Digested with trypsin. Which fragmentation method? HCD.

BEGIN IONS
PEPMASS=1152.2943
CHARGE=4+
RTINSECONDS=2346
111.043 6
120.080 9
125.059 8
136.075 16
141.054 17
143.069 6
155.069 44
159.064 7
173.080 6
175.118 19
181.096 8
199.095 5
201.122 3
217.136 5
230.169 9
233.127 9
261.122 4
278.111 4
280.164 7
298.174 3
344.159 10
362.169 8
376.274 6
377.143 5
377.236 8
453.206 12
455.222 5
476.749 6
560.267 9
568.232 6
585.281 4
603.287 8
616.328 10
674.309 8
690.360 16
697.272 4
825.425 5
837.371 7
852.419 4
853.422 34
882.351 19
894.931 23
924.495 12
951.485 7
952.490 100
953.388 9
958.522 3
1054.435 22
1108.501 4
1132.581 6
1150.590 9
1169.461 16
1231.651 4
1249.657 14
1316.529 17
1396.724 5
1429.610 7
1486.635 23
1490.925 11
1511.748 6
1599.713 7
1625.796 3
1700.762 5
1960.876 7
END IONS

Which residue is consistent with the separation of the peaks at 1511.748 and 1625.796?
A gap of 114.048 fits asparagine (N), residue mass 114.043.

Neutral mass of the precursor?
Computed: 4605.148 Da. Method: (m/z − 1.00728) × 4.

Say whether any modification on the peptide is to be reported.
Yes, it is modified: a TMT 6/10/11-plex tag on the N-terminus.

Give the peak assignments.
* 952.490 = b6+
* 853.422 = b5+
* 1486.635 = y13+
* 1054.435 = y9+
* 882.351 = y7+
* 175.118 = y1+
* 1316.529 = y11+
* 690.360 = b4+
* 136.075 = imm(Y)
* 1169.461 = y10+
* 1249.657 = b9+
* 453.206 = y3+
* 924.495 = a6+
* 120.080 = imm(F)
* 953.388 = y8+
* 560.267 = int. PTVFD
* 1150.590 = b8+
* 230.169 = intact tag
* 233.127 = int. PY-CO
* 674.309 = int. PTVFDN
* 362.169 = int. VFD
* 377.236 = b1+
* 1960.876 = y17+
* 1599.713 = y14+
* 280.164 = int. VPT-H2O
* 1429.610 = y12+
* 568.232 = y4+
* 1132.581 = b8-H2O+
* 1511.748 = b11+
* 377.143 = int. FDN
* 825.425 = a5+
* 1700.762 = y15+
* 1396.724 = b10+
* 261.122 = int. PY
* 278.111 = int. NY
* 697.272 = y5+
* 1231.651 = b9-H2O+
* 298.174 = int. VPT
* 201.122 = int. TV
* 1625.796 = b12+

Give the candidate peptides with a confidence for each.
[TMT6plex]-FPSEYVPTVFDNYAVTVMIGGEPYTLGLFDTAGQEDYDR (prob. 0.99)

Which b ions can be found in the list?
b1, b4, b5, b6, b8, b9, b10, b11 and b12.

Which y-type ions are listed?
y1, y3, y4, y5, y7, y8, y9, y10, y11, y12, y13, y14, y15 and y17.

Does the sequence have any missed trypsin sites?
Zero missed sites.

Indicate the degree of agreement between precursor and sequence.
Taking 1152.3017 as the calculated m/z, the error equals -6.4 ppm.